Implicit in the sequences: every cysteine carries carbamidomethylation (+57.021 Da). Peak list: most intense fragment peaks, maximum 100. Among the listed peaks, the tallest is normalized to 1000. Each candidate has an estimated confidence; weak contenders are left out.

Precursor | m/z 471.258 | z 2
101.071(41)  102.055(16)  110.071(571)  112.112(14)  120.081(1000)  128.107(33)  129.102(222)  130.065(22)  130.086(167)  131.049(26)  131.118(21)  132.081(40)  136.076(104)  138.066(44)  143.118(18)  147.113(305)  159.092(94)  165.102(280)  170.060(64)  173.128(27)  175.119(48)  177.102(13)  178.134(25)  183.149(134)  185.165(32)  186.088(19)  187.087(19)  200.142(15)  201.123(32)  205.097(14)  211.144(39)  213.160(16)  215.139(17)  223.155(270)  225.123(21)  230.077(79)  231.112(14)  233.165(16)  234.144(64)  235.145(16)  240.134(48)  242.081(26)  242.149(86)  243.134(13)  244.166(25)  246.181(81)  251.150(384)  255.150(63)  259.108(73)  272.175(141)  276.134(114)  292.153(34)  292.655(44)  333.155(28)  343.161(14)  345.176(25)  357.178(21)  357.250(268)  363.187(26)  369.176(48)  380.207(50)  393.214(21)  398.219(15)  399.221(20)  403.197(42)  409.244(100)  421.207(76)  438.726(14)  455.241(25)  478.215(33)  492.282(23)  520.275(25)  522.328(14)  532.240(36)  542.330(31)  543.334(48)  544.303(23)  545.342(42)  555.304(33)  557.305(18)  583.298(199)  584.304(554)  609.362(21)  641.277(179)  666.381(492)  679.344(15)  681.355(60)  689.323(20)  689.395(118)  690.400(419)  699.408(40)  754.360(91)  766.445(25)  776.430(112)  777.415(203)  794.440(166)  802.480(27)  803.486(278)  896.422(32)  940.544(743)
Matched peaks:
y1	147.113
y2	246.181
y3	409.244
y4	522.328
y5	609.362
y6	666.381
y7	794.440
b2	276.134
b3	333.155
y1-18	129.102
y1-17	130.086
y7-18	776.430
y7-17	777.415
b2-17	259.108
internal GSIY	421.207
Imm-Q	101.071
Imm-F	120.081
Imm-Y	136.076
Candidate sequences:
- FQGSIYVK 0.99
Chemical formula: C45H68N10O12
Calculated monoisotopic mass: 940.5018 Da
Intensity explained: 33%
Backbone bonds with an ion: 7 of 7
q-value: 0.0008

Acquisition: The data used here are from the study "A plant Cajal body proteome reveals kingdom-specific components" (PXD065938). Sample organism: Nicotiana benthamiana. Enzymatic digestion was performed using trypsin. Peaks come from MaxQuant's processed lists, in which most multiply charged fragments are given as 1+.